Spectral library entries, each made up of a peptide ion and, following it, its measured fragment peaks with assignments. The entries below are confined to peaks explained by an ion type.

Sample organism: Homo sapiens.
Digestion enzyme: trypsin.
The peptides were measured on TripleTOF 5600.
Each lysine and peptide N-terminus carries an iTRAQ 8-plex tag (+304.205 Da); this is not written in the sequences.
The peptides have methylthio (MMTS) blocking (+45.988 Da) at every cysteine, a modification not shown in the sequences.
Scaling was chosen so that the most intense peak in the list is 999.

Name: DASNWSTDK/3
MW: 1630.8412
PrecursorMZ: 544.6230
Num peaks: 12
159.092 999 Imm-W
420.241 473 b1
491.274 205 b2
560.299 146 b3-H2O
578.300 164 b3
667.396 366 y3
674.346 131 b4-H2O
692.350 939 b4
754.424 248 y4
878.431 29 b5
947.439 58 b6-H2O
965.468 44 b6
Probability: 99%